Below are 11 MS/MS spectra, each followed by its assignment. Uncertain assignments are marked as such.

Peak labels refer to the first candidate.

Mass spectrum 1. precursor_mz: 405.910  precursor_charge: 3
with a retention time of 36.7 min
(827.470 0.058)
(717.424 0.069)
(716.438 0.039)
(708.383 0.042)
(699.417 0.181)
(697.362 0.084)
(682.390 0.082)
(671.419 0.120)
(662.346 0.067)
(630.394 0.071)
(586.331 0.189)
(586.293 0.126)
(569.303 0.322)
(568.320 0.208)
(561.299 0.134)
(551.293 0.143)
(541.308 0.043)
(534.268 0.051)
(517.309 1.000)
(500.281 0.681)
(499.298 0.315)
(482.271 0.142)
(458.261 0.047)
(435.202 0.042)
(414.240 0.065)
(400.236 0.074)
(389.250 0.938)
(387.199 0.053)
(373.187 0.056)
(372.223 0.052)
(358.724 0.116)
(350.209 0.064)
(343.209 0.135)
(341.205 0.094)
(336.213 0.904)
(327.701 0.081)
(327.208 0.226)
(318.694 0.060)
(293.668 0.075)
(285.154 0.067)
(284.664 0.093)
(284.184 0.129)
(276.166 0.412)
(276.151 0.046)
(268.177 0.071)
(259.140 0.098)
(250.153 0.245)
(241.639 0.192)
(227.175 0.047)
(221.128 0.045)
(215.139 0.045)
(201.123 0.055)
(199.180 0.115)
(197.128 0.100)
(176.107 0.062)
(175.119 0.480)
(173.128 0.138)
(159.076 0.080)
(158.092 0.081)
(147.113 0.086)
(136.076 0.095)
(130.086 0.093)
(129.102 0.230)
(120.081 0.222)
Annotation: y1-NH3+ = 158.092 | internal SI-CO = 173.128 | y1+ = 175.119 | internal TL-H2O = 197.128 | internal SI = 201.123 | internal TL = 215.139 | b4-NH3++ = 241.639 | b4++ = 250.153 | b5-H2O++ = 284.664 | b5-NH3++ = 285.154 | b5++ = 293.668 | b6-H2O++ = 341.205 | b6++ = 350.209 | y3-NH3+ = 372.223 | y3+ = 389.250 | precursor-NH3+++ = 400.236 | b7++ = 414.240 | b4-NH3+ = 482.271 | b4+ = 499.298 | y4-NH3+ = 500.281 | y4+ = 517.309 | b5-H2O+ = 568.320 | b5-NH3+ = 569.303 | b5+ = 586.331 | y5+ = 630.394 | a6+ = 671.419 | b6-NH3+ = 682.390 | b6+ = 699.417 | y6+ = 717.424 | b7+ = 827.470
Best candidate: [Carbamyl]-RIVSSIQTLR
Posterior probability: 0.75

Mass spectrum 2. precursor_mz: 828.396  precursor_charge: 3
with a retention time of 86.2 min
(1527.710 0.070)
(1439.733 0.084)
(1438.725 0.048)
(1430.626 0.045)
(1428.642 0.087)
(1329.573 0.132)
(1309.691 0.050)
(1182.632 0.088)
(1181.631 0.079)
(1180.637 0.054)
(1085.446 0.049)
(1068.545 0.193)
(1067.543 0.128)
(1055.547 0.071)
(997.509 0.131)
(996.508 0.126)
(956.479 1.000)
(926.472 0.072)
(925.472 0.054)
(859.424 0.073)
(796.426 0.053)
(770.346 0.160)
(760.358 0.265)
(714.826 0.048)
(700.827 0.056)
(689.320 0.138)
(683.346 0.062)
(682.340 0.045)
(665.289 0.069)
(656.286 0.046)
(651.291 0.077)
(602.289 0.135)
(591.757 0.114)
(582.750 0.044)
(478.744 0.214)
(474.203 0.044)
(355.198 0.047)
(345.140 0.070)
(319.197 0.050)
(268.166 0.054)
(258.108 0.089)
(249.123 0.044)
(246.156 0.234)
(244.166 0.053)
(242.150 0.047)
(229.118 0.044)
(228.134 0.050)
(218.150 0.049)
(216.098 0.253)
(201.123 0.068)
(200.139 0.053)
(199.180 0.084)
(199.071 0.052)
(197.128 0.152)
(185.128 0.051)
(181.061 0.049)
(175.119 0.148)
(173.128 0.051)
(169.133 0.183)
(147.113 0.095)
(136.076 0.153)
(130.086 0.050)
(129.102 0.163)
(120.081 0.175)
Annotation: immonium F = 120.081 | internal VP-CO = 169.133 | y1+ = 175.119 | internal VP = 197.128 | y2+ = 246.156 | internal PVA = 268.166 | internal PVAS = 355.198 | y10++ = 478.744 | b10-H2O++ = 582.750 | b10++ = 591.757 | y6+ = 602.289 | b11-H2O++ = 656.286 | b11++ = 665.289 | y7+ = 689.320 | b12++ = 714.826 | y8+ = 760.358 | b6+ = 770.346 | y9+ = 859.424 | y10+ = 956.479 | y11+ = 1055.547 | b9+ = 1085.446 | b11+ = 1329.573 | b12+ = 1428.642 | b13+ = 1527.710
Best candidate: FNEEHIP[Oxidation]DSPFVVPVASPSGDAR
Posterior probability: 0.60
Next best: FNEEHIPDSP[Oxidation]FVVPVASPSGDAR, probability 0.05; FNEEH[Oxidation]IPDSPFVVPVASPSGDAR, probability 0.05
The site of the modification is ambiguous.

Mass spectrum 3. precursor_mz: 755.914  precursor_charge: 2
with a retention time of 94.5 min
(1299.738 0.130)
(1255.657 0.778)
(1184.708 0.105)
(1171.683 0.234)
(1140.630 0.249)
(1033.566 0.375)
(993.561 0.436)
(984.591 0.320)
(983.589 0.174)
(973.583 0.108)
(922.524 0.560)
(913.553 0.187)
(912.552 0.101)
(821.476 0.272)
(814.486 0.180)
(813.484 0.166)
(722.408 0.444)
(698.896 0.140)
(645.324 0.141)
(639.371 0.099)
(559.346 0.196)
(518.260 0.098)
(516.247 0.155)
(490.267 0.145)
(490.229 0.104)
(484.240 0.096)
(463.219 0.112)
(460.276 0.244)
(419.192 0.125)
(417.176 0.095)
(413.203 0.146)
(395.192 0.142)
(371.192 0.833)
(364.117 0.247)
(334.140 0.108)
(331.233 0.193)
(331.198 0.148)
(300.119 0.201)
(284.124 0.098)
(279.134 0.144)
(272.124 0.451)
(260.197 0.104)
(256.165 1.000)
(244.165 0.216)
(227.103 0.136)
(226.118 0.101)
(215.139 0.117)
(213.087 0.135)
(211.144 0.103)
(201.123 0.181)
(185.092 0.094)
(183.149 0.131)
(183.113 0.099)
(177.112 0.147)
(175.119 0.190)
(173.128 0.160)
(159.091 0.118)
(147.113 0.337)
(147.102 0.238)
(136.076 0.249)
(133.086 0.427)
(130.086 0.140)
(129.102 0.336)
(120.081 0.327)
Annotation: immonium F = 120.081 | y1-H2O+ = 129.102 | y1-NH3+ = 130.086 | immonium Y = 136.076 | y1+ = 147.113 | internal TV-CO = 173.128 | internal TV-H2O = 183.113 | internal TV = 201.123 | b2+ = 256.165 | y2+ = 260.197 | internal K[Formyl]D = 272.124 | y3+ = 331.233 | internal DFA = 334.140 | b3+ = 371.192 | internal K[Formyl]DF = 419.192 | y4+ = 460.276 | internal YVEA = 463.219 | internal K[Formyl]DFA = 490.229 | a4+ = 490.267 | b4+ = 518.260 | y5+ = 559.346 | y6+ = 722.408 | y7+ = 821.476 | y8+ = 922.524 | y9+ = 993.561 | y10+ = 1140.630 | y11+ = 1255.657
Best candidate: VK[Formyl]DFATVYVEAIK
Posterior probability: 0.90
Bonds covered: 11 of 12

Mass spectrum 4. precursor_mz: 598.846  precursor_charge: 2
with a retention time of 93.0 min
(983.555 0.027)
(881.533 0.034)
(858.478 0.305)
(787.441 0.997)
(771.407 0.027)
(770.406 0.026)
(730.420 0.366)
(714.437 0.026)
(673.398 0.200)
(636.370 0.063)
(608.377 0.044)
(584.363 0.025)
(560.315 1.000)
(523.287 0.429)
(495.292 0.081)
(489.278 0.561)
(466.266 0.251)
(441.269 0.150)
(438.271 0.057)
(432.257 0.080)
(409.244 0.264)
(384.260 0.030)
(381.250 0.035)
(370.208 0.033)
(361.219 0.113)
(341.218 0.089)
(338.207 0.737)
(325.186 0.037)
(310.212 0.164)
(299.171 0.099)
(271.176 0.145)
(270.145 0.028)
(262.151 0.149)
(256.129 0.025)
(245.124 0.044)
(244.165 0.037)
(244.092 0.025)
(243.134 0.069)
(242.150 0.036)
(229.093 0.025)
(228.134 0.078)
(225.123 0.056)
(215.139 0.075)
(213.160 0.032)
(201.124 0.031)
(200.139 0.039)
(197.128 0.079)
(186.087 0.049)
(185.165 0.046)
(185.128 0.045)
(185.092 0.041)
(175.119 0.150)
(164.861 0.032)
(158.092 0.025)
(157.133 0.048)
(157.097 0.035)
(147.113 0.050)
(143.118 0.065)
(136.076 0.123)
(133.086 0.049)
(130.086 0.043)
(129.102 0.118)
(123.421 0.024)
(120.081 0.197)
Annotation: a2+ = 129.102 | b2+ = 157.097 | y1-NH3+ = 158.092 | y1+ = 175.119 | internal GAG = 186.087 | y2-NH3+ = 271.176 | y4+ = 432.257 | y5+ = 489.278 | y6+ = 560.315
Best candidate: VGGRLPGAGGSLR
Posterior probability: 0.15
Next best: TPGPAVAIQSVR via the M+1 peak, probability 0.15; TPGPAVIAQSVR via the M+1 peak, probability 0.05

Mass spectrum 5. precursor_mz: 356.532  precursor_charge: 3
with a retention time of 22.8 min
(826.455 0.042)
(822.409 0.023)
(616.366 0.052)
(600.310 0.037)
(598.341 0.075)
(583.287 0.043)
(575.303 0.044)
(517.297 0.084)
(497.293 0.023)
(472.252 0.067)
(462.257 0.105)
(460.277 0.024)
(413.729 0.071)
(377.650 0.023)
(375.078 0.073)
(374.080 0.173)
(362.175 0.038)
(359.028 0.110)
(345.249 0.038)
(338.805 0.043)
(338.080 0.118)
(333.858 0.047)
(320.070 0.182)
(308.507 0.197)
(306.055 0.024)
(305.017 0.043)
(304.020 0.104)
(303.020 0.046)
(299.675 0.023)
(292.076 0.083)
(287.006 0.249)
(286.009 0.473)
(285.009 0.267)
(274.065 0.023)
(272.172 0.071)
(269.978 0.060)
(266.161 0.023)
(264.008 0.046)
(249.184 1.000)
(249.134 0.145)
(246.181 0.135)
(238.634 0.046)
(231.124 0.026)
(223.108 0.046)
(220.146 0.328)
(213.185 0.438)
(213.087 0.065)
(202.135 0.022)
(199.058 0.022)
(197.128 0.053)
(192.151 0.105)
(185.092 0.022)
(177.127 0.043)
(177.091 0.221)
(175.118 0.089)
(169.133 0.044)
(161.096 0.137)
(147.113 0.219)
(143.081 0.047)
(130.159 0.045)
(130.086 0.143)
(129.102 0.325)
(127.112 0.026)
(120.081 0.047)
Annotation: y1-H2O+ = 129.102 | y1-NH3+ = 130.086 | y1+ = 147.113 | b4-NH3++ = 238.634 | y2+ = 246.181 | b2-NH3+ = 249.134 | b2+ = 266.161 | y3+ = 345.249 | b6++ = 362.175 | y4+ = 460.277 | y5+ = 575.303 | b7+ = 822.409
Best candidate: KHLNDDVVK
Posterior probability: 0.90
Bonds covered: 6 of 8 | Termini: one end was not made by the enzyme

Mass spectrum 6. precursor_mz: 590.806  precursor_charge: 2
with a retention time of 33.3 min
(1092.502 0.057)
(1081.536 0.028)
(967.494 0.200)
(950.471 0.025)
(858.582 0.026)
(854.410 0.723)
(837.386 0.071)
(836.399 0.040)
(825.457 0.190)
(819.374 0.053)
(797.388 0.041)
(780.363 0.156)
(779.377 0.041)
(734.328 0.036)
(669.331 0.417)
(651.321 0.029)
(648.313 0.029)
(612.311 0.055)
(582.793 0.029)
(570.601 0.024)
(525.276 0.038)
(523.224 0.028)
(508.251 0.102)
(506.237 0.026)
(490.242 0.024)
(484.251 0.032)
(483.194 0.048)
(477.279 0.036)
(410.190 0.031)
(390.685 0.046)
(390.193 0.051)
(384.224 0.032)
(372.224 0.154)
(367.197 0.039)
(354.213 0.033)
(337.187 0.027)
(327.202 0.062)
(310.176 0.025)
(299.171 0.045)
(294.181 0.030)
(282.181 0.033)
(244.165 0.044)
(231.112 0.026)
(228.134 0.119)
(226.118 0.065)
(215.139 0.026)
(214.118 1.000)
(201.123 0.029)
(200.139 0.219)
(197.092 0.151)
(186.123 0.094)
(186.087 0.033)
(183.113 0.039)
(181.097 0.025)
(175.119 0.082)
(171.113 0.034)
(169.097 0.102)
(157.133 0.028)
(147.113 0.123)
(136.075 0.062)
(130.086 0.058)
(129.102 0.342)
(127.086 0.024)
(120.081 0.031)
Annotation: y1-H2O+ = 129.102 | y1-NH3+ = 130.086 | y1+ = 147.113 | internal IG = 171.113 | internal GQ = 186.087 | a2+ = 186.123 | b2-NH3+ = 197.092 | internal NI-CO = 200.139 | b2+ = 214.118 | internal PQ = 226.118 | internal NI = 228.134 | internal IGQ = 299.171 | b3-NH3+ = 310.176 | b3+ = 327.202 | y3-H2O+ = 354.213 | b4-NH3+ = 367.197 | y3+ = 372.224 | b4+ = 384.224 | y7-H2O++ = 390.193 | y7-NH3++ = 390.685 | y9++ = 484.251 | y4-NH3+ = 508.251 | y4+ = 525.276 | y5+ = 612.311 | y6-H2O+ = 651.321 | y6+ = 669.331 | y7-H2O+ = 779.377 | y7-NH3+ = 780.363 | y7+ = 797.388 | y8-H2O+ = 836.399 | y8-NH3+ = 837.386 | y8+ = 854.410 | y9-NH3+ = 950.471 | y9+ = 967.494 | y10+ = 1081.536
Best candidate: VNIGQGSH[Oxidation]PQK
Posterior probability: 0.75

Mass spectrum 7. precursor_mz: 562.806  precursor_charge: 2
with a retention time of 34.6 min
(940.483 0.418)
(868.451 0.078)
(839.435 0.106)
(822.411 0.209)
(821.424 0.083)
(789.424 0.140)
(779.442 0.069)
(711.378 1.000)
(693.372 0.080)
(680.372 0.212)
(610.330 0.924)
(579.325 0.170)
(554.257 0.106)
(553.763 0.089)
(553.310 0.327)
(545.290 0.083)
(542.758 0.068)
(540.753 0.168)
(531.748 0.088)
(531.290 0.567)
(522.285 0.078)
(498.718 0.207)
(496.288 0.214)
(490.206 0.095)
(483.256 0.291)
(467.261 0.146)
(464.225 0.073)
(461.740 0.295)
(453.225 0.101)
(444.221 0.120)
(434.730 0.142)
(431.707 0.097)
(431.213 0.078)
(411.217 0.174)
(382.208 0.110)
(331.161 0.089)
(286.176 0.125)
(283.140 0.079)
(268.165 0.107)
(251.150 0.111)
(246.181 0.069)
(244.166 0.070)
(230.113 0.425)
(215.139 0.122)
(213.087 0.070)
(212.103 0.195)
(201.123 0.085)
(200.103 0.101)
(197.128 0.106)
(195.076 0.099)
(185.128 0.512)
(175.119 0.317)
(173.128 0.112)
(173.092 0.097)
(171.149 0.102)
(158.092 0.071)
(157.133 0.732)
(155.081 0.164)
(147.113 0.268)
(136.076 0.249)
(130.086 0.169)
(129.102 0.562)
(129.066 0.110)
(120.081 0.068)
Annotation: y1-H2O+ = 129.102 | y1-NH3+ = 130.086 | y1+ = 147.113 | internal GP = 155.081 | a2+ = 157.133 | b2+ = 185.128 | internal LT-H2O = 197.128 | internal GGP = 212.103 | internal LT = 215.139 | internal TQ = 230.113 | y2+ = 246.181 | b3-H2O+ = 268.165 | b3+ = 286.176 | internal TQT = 331.161 | y3-NH3+ = 382.208 | y8-H2O++ = 411.217 | b9-H2O++ = 431.213 | b9-NH3++ = 431.707 | y9-H2O++ = 461.740 | y4+ = 496.288 | y5+ = 553.310 | y6+ = 610.330 | y7-H2O+ = 693.372 | y7+ = 711.378 | y8-H2O+ = 821.424 | y8-NH3+ = 822.411 | y8+ = 839.435 | y9+ = 940.483
Best candidate: ALTQTGGPH[Oxidation]VK
Posterior probability: 0.65
Next best: ALTQTGGP[Oxidation]HVK, probability 0.10
The site of the modification is ambiguous.

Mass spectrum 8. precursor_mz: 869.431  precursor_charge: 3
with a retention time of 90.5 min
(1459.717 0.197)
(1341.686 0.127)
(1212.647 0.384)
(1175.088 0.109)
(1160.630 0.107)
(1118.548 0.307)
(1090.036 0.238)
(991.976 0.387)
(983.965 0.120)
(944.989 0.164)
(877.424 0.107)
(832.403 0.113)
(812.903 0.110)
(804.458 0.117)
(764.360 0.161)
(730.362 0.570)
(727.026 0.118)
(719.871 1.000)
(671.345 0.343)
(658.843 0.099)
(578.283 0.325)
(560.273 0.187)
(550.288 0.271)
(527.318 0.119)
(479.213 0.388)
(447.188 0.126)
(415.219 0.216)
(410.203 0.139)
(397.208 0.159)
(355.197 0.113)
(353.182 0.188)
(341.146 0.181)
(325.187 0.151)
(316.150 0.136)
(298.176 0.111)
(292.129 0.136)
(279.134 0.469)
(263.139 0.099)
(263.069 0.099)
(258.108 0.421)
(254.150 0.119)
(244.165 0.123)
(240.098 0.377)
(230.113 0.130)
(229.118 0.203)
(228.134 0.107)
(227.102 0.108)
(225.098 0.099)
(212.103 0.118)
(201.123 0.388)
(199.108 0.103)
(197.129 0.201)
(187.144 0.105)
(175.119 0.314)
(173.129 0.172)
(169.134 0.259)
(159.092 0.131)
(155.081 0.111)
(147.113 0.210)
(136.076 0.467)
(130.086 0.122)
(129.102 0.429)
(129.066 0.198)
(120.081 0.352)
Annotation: immonium F = 120.081 | immonium W = 159.092 | y1+ = 175.119 | a2+ = 230.113 | b2-H2O+ = 240.098 | internal GPV = 254.150 | b2+ = 258.108 | internal PVT = 298.176 | b3-H2O+ = 353.182 | internal GPVT = 355.197 | b4-H2O+ = 410.203 | y12-H2O++ = 730.362 | y7+ = 804.458 | y13++ = 812.903 | y14++ = 877.424 | y16++ = 991.976 | y18++ = 1090.036 | y19++ = 1118.548 | y10+ = 1160.630 | y20++ = 1175.088 | y12-H2O+ = 1459.717
Best candidate: EQLGPVTQEFW[Oxidation]DNLEKETASLR
Posterior probability: 0.40

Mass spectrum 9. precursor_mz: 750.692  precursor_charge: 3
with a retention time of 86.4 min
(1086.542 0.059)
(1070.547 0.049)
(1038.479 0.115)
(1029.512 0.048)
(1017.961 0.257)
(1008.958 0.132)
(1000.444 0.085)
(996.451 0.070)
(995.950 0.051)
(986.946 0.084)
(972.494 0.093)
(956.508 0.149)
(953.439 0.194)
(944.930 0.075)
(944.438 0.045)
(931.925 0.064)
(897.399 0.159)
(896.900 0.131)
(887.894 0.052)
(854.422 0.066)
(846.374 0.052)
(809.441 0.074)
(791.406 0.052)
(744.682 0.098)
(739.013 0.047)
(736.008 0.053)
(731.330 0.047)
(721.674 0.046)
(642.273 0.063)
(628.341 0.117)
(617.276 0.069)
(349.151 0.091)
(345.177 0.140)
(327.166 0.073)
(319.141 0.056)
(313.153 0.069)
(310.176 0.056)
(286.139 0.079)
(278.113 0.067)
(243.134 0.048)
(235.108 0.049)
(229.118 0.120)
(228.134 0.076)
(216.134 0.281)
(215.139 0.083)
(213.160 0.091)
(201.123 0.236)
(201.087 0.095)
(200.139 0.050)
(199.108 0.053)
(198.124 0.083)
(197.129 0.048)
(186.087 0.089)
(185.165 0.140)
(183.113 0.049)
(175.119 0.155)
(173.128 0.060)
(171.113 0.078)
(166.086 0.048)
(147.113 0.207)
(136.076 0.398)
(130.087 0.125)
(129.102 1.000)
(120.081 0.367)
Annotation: y1-H2O+ = 129.102 | y1-NH3+ = 130.087 | immonium Y = 136.076 | y1+ = 147.113 | b2-H2O+ = 198.124 | y3++ = 199.108 | b2+ = 216.134 | y2+ = 310.176 | b3-H2O+ = 327.166 | b3+ = 345.177 | b11++ = 642.273 | y18+++ = 721.674 | y12++ = 731.330 | precursor-H2O+++ = 744.682 | y14++ = 846.374 | y7+ = 854.422 | y15-H2O++ = 887.894 | y15++ = 896.900 | y15++ isotope = 897.399 | y16-H2O++ = 944.438 | y16-NH3++ = 944.930 | y16++ = 953.439 | y17-H2O++ = 1008.958 | y17++ = 1017.961
Best candidate: SKELTTEIDNNIEQISSYK with a potassium ion in place of a proton (+37.956 Da) (unlocalised)
Posterior probability: 0.90

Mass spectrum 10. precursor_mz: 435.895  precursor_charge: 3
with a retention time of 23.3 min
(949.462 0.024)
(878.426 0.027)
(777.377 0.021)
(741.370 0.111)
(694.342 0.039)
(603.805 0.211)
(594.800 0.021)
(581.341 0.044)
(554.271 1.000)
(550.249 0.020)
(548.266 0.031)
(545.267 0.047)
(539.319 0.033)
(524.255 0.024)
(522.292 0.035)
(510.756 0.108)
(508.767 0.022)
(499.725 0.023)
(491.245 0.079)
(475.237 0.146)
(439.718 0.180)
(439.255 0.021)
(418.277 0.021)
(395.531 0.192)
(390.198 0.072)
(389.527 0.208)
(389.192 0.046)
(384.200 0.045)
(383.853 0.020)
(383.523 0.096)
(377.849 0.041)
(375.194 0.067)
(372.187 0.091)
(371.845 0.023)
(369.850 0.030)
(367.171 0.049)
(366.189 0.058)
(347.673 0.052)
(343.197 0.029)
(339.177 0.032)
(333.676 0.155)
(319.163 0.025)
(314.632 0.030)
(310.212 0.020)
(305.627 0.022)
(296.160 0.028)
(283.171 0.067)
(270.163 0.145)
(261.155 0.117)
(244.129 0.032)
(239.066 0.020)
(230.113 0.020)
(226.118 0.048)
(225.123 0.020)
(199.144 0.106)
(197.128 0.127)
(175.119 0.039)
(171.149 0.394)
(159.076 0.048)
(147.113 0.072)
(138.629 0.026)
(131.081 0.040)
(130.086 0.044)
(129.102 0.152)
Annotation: no ion series assigned
Best candidate: no confident match

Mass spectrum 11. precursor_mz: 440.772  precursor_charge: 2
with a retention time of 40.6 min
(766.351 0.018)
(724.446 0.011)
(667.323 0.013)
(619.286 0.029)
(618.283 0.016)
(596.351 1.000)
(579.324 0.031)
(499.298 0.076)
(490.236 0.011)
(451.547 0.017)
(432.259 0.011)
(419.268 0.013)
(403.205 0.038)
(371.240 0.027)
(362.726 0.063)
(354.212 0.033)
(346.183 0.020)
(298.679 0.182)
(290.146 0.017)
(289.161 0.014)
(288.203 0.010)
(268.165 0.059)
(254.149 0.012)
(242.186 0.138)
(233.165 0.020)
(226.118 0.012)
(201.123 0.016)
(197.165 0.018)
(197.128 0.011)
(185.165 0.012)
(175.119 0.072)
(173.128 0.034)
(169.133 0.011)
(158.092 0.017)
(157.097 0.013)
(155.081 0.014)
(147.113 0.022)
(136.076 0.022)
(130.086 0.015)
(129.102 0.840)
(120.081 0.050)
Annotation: a1+ = 129.102 | internal PG = 155.081 | b1+ = 157.097 | y1-NH3+ = 158.092 | internal PV-CO = 169.133 | y1+ = 175.119 | internal PV = 197.128 | internal PGA = 226.118 | b2-NH3+ = 268.165 | y6++ = 298.679 | y3-NH3+ = 354.212 | y7++ = 362.726 | y3+ = 371.240 | precursor-NH3++ = 432.259 | y5+ = 499.298 | y6-NH3+ = 579.324 | y6+ = 596.351 | y7+ = 724.446
Best candidate: [Carbamyl]-LKPGAPVR
Posterior probability: 0.85
Bonds covered: 5 of 7

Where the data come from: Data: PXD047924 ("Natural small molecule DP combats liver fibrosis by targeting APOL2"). organism=Homo sapiens. Sample details: strain: LX-2; material: hepatic stellate cell lysate (in vitro labeling); comparison: 10 µM DP-PT probe versus 10 µM DP-PT probe plus 50 µM DP. The proteins underwent trypsin digestion. Instrument: Q Exactive (fragmentation by HCD).